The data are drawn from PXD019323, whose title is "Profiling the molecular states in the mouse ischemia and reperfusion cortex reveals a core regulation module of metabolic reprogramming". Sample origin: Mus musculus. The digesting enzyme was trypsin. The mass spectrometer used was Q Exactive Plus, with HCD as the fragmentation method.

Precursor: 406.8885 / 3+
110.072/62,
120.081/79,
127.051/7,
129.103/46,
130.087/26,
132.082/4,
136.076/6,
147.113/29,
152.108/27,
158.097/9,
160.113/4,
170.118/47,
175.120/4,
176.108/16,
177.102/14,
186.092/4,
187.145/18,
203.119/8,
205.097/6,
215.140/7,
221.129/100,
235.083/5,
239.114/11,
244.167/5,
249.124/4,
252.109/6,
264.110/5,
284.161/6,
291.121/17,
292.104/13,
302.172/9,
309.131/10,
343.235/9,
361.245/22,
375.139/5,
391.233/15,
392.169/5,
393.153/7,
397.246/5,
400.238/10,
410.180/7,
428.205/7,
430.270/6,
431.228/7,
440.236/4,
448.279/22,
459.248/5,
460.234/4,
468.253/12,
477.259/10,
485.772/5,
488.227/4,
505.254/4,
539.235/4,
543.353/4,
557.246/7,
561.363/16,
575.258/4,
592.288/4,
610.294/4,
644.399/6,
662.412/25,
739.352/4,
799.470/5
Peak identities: 110.072 = immonium H, 120.081 = immonium F, 129.103 = y1-H2O, 130.087 = y1-NH3, 147.113 = y1, 177.102 = int(FG-CO), 187.145 = int(TL-CO), 205.097 = int(FG), 215.140 = int(TL), 221.129 = a2, 239.114 = int(HT), 249.124 = b2, 252.109 = int(NH), 284.161 = int(SK(+86.04)-H2O), 302.172 = int(SK(+86.04)), 309.131 = int(GNH), 343.235 = y2-H2O, 361.245 = y2, 391.233 = y6-H2O++, 400.238 = y6++, 410.180 = int(GNHT), 430.270 = y3-H2O, 448.279 = y3, 477.259 = y8-NH3++, 485.772 = y8++, 539.235 = b5-H2O, 543.353 = y4-H2O, 557.246 = b5, 561.363 = y4, 644.399 = y5-H2O, 662.412 = y5, 799.470 = y6
Shortlist:
#1 TFGNHTLSK(+86.04)K (prob. 90%)
Cleavages seen: 7 of 9; From protein: Oxidation resistance protein 1 (Oxr1, Q4KMM3); Residues: 843-852; Protein's organism: Mus musculus; Measured neutral mass: 1217.644 Da; Stretches of unproven order: T1-F2, G3-N4